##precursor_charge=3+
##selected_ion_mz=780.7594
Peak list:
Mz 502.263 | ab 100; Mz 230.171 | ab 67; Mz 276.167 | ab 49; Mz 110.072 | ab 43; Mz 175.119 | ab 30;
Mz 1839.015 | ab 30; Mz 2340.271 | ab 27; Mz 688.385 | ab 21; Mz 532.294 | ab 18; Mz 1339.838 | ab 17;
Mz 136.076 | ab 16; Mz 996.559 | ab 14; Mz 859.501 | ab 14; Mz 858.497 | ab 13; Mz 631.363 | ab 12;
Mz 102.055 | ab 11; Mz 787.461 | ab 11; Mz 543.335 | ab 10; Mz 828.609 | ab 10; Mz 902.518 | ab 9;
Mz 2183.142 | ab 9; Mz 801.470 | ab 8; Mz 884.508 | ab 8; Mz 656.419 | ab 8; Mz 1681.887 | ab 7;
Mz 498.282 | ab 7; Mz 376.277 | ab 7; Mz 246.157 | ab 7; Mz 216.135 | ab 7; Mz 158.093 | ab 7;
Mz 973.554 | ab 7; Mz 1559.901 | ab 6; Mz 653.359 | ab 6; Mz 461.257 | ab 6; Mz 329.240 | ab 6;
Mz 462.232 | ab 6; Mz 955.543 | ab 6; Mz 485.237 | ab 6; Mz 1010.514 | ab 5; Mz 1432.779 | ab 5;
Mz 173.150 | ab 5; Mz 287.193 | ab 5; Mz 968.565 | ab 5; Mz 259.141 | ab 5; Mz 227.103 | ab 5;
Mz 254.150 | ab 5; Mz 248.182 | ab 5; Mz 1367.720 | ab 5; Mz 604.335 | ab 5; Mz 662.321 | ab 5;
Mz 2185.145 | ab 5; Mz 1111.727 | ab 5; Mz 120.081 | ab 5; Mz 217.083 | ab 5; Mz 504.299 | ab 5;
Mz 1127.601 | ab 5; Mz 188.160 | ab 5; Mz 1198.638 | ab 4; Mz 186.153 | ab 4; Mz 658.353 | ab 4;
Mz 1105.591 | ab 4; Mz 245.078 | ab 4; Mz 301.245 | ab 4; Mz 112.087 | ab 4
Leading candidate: [+229.1629]-GSSAVGLTAYVMK[+229.1629]DPETR (very strong)
Error: +0.1 ppm
Intensity explained: 62%
Species: Homo sapiens
Assignments: Imm-E (102.055); Imm-R-NH3 (112.087); Imm-Y (136.076); y1-NH3 (158.093); y1 (175.119); PE internal (227.103); tag ion (230.171); y2-NH3 (259.141); y2 (276.167); b1 (287.193); b3 (461.257); y4-NH3 (485.237); y4 (502.263); a4 (504.299); b4 (532.294); MK[+229.1629]D internal (604.335); b5 (631.363); b6 (688.385); b7 (801.470); b8-H2O (884.508); b8 (902.518); b9-H2O (955.543); b9 (973.554); y7 (1105.591); y9 (1367.720); b14 (1839.015); prec (2340.271)

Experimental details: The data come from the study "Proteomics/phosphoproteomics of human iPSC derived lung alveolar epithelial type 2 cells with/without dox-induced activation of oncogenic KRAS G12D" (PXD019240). Source organism: Homo sapiens. Sample conditions: strain: iPSC line with NKX2-1 GFP and SFTPC tdTomato reporters; material: iPSC-derived alveolar epithelial type 2 cells; genotype: doxycycline-inducible KRAS G12D in AAVS1; extract: whole proteome; tmt mix: doxycycline vs vehicle. Cleavage enzyme: trypsin. Data were collected on Q Exactive HF-X. Fragments with a clear isotope pattern were recalculated as singly charged ions.